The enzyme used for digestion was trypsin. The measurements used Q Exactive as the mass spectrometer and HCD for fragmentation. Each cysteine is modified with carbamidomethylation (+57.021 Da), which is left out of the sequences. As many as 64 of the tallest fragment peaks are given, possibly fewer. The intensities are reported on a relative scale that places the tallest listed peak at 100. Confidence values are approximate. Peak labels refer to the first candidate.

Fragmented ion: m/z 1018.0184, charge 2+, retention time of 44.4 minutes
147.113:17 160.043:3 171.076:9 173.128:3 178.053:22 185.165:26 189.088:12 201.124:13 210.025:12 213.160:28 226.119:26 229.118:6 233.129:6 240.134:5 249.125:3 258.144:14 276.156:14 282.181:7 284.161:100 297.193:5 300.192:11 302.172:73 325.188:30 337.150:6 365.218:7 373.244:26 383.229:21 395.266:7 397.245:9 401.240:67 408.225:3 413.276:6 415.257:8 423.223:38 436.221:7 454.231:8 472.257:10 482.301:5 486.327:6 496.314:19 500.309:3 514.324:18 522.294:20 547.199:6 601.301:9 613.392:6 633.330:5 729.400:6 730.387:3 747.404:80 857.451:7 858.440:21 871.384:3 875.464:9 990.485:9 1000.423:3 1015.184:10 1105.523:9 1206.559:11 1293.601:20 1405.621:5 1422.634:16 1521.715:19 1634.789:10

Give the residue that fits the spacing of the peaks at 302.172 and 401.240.
The spacing of 99.068 matches valine (V), whose residue mass is 99.068.

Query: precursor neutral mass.
The calculation (m/z − 1.00728) × 2 returns 2034.022 Da.

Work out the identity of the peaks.
y1 = 147.113, b2-H2O = 171.076, int(SL-CO) = 173.128, int(LV-CO) = 185.165, b2 = 189.088, int(SL) = 201.124, int(LV) = 213.160, int(QP) = 226.119, int(VE) = 229.118, y2-H2O = 258.144, y2 = 276.156, int(SLV-H2O) = 282.181, b3-H2O = 284.161, int(SLV) = 300.192, b3 = 302.172, int(PQV) = 325.188, a4 = 373.244, b4-H2O = 383.229, b4 = 401.240, int(SLVI) = 413.276, y3 = 423.223, int(PQVF) = 472.257, a5 = 486.327, b5-H2O = 496.314, b5 = 514.324, y4 = 522.294, int(PQVFE) = 601.301, b6 = 613.392, y5-NH3 = 633.330, y6-H2O = 729.400, y6-NH3 = 730.387, y6 = 747.404, y7-H2O = 857.451, y7-NH3 = 858.440, y7 = 875.464, y8 = 990.485, y9 = 1105.523, y10 = 1206.559, y11 = 1293.601, y12-NH3 = 1405.621, y12 = 1422.634, y13 = 1521.715, y14 = 1634.789

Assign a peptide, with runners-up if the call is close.
TSLVIVESTDDQPQVFEK
Assignment confidence: almost certain